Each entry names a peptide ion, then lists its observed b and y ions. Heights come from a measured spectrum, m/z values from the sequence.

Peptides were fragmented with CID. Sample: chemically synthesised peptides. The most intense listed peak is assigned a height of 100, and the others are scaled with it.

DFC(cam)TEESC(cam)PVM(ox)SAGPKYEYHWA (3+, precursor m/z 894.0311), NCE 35
263.103[1] b2+
276.134[1] y2+
353.153[1] y5++
413.193[2] y3+
423.133[10] b3+
524.181[4] b4+
547.259[4] y8++
575.769[17] y9++
576.257[17] y4+
611.288[5] y10++
653.224[10] b5+
654.804[15] y11++
705.299[4] y5+
728.322[14] y12++
782.266[16] b6+
826.382[83] y14++
868.362[6] y6+
869.298[16] b7+
906.398[41] y15++
906.865[41] b16++
949.914[100] y16++
988.397[3] b17++
996.457[4] y7+
1014.435[90] y17++
1029.329[11] b8+
1052.918[2] b18++
1078.956[49] y18++
1093.510[4] y8+
1126.382[2] b9+
1129.480[81] y19++
1134.450[3] b19++
1150.532[2] y9+
1202.980[3] b20++
1209.495[24] y20++
1221.569[1] y10+
1225.450[3] b10+
1308.601[1] y11+
1372.485[3] b11+
1455.636[1] y12+
1459.517[1] b12+
1530.555[3] b13+
1554.705[1] y13+
1587.576[1] b14+
1811.788[1] y15+
1812.724[1] b16+

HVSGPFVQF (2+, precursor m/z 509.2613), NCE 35
166.086[35] y1+
191.098[3] b4++
237.135[2] b2+
294.145[28] y2+
313.158[5] b6++
324.167[2] b3+
362.692[100] b7++
381.188[3] b4+
393.213[7] y3+
426.722[90] b8++
478.241[5] b5+
540.282[2] y4+
625.309[23] b6+
637.334[1] y5+
694.356[2] y6+
724.378[48] b7+
781.388[3] y7+
852.436[68] b8+

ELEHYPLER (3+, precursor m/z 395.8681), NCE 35
152.584[1] y2++
175.119[7] y1+
243.134[1] b2+
255.121[1] b4++
257.653[50] y4++
304.162[100] y2+
336.653[1] b5++
339.184[11] y5++
372.177[1] b3+
385.179[2] b6++
407.714[73] y6++
417.246[68] y3+
472.235[58] y7++
506.243[1] b8++
509.235[1] b4+
514.298[20] y4+
672.299[1] b5+
677.362[1] y5+

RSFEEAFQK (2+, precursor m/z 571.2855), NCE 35
244.140[4] b2+
247.142[1] y4++
275.171[12] y2+
325.151[2] b5++
360.669[5] b6++
376.185[1] y6++
391.209[4] b3+
422.240[15] y3+
434.203[4] b7++
449.719[1] y7++
493.235[36] y8++
493.277[36] y4+
498.233[4] b8++
520.251[24] b4+
622.320[18] y5+
649.294[60] b5+
720.331[90] b6+
751.362[2] y6+
867.400[100] b7+
898.430[3] y7+
985.463[6] y8+
995.458[77] b8+

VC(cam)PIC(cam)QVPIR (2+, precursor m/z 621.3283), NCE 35
175.119[1] y1+
260.106[20] b2+
288.203[1] y2+
306.695[1] y5++
357.159[1] b3+
385.256[12] y3+
443.252[1] y7++
470.243[4] b4+
484.324[2] y4+
491.779[74] y8++
571.794[11] y9++
612.383[100] y5+
630.274[2] b5+
758.332[2] b6+
772.413[10] y6+
857.401[11] b7+
885.497[5] y7+
954.454[1] b8+
982.550[91] y8+
1067.538[2] b9+
1142.581[1] y9+

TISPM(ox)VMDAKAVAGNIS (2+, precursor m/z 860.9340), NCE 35
302.171[2] b3+
333.177[1] y3+
380.222[2] y8++
390.198[3] y4+
399.224[1] b4+
461.235[8] y5+
473.254[1] y10++
546.259[2] b5+
560.304[5] y6+
581.286[3] b11++
588.308[1] y12++
630.820[3] b12++
631.341[5] y7+
645.328[8] b6+
666.339[1] b13++
694.849[3] b14++
710.352[100] y14++
751.871[19] b15++
753.868[37] y15++
759.436[17] y8+
776.368[12] b7+
808.413[69] b16++
810.410[4] y16++
830.473[18] y9+
891.395[5] b8+
945.500[10] y10+
962.432[5] b9+
1076.541[13] y11+
1090.527[4] b10+
1161.564[5] b11+
1175.609[5] y12+
1260.633[26] b12+
1322.644[1] y13+
1331.670[15] b13+
1388.691[3] b14+
1419.697[4] y14+
1502.734[2] b15+
1506.729[3] y15+

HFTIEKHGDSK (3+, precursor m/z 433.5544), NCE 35
143.071[1] b2++
147.113[1] y1+
175.090[1] y3++
193.595[1] b3++
234.145[28] y2+
250.137[1] b4++
272.130[7] y5++
285.135[7] b2+
314.658[1] b5++
336.177[4] y6++
349.172[1] y3+
386.182[1] b3+
400.698[1] y7++
406.193[5] y4+
447.235[1] b7++
457.241[1] y8++
475.746[1] b8++
499.266[2] b4+
507.764[4] y9++
533.259[100] b9++
543.252[7] y5+
576.775[4] b10++
581.299[7] y10++
628.309[7] b5+
671.347[1] y6+
756.404[4] b6+
800.390[1] y7+
893.463[1] b7+
913.474[1] y8+